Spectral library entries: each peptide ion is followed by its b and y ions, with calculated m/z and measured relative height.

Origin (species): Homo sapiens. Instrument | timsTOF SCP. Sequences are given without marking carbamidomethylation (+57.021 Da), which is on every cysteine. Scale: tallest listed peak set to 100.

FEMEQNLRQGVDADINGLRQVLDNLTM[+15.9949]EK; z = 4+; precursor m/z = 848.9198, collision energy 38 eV
277.12  100.0% <b2>
408.16  92.3% <b3>
423.19  43.9% <y3>
490.24  40.1% <y8++>
524.24  77.1% <y4>
524.75  86.0% <b8++>
537.20  56.1% <b4>
588.78  52.2% <b9++>
603.81  72.6% <y10++>
617.29  34.4% <b10++>
637.32  47.1% <y5>
665.26  42.0% <b5>
666.82  70.7% <b11++>
724.34  52.9% <b12++>
751.37  68.2% <y6>
759.85  52.9% <b13++>
766.91  61.1% <y13++>
779.30  33.1% <b6>
817.37  52.2% <b14++>
823.93  29.3% <y14++>
866.39  36.9% <y7>
892.39  51.0% <b7>
973.50  60.5% <y17++>
979.48  79.0% <y8>
1031.02  56.1% <y18++>

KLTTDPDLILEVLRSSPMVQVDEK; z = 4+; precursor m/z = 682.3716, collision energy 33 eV
386.20  8.0% <b7++>
391.18  62.5% <y3>
490.25  82.1% <y4>
559.31  100.0% <b5>
618.31  22.3% <y5>
717.38  58.1% <y6>
771.39  9.8% <b7>
884.47  70.6% <b8>
945.47  82.1% <y8>
997.56  50.0% <b9>

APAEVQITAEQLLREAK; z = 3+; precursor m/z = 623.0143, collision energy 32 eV
369.18  76.9% <b4>
429.26  57.7% <y7++>
503.29  56.4% <y4>
529.30  100.0% <y9++>
579.83  50.0% <y10++>
596.30  30.8% <b6>
616.38  55.8% <y5>
636.37  60.9% <y11++>
700.40  53.9% <y12++>
709.39  33.3% <b7>
729.46  89.1% <y6>
749.93  91.0% <y13++>
810.44  32.1% <b8>
814.45  91.7% <y14++>
825.45  62.8% <b15++>
849.97  39.1% <y15++>
857.52  19.9% <y7>
898.50  96.8% <y16++>
986.56  43.6% <y8>
1057.60  26.3% <y9>

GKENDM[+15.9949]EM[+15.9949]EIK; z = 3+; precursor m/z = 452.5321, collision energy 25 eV
260.20  6.1% <y2>
315.17  72.8% <b3>
389.24  51.7% <y3>
406.68  59.9% <y6++>
484.18  100.0% <b8++>
536.27  42.2% <y4>
544.24  66.7% <b5>
665.32  61.2% <y5>
691.27  75.5% <b6>
812.35  46.3% <y6>
820.31  49.7% <b7>

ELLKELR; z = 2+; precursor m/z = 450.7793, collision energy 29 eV
243.13  44.6% <b2>
288.20  18.8% <y2>
356.22  24.7% <b3>
417.25  35.5% <y3>
484.31  17.6% <b4>
545.34  72.5% <y4>
658.42  100.0% <y5>
771.51  29.3% <y6>

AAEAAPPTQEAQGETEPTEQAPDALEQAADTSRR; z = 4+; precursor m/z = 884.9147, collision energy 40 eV
272.12  58.7% <b3>
343.16  60.8% <b4>
414.20  70.7% <b5>
511.25  31.9% <b6>
519.30  26.0% <y4>
573.80  32.8% <y10++>
608.30  7.7% <b7>
715.36  7.7% <y13++>
750.87  33.6% <y14++>
814.90  28.5% <y15++>
837.41  17.4% <b9>
879.42  100.0% <y16++>
966.45  27.2% <b10>
978.47  77.9% <y18++>
1037.49  25.5% <b11>
1043.00  9.4% <y19++>
1093.52  28.9% <y20++>
1165.55  37.9% <b12>
1186.55  54.5% <y22++>
1217.62  12.3% <y11>
1286.10  48.9% <y24++>
1351.61  8.5% <b14>
1414.65  43.0% <y26++>
1581.70  11.9% <b16>

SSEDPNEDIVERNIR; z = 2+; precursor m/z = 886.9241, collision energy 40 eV
402.25  100.0% <y3>
419.14  61.3% <b4>
558.35  58.8% <y4>
687.39  60.5% <y5>
874.31  40.3% <b8>
899.54  65.5% <y7>

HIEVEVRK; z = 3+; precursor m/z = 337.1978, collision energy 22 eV
251.15  29.4% <b2>
303.21  41.2% <y2>
304.66  100.0% <b5++>
380.19  49.0% <b3>
402.28  57.7% <y3>
479.26  40.7% <b4>
531.32  42.3% <y4>
630.39  32.0% <y5>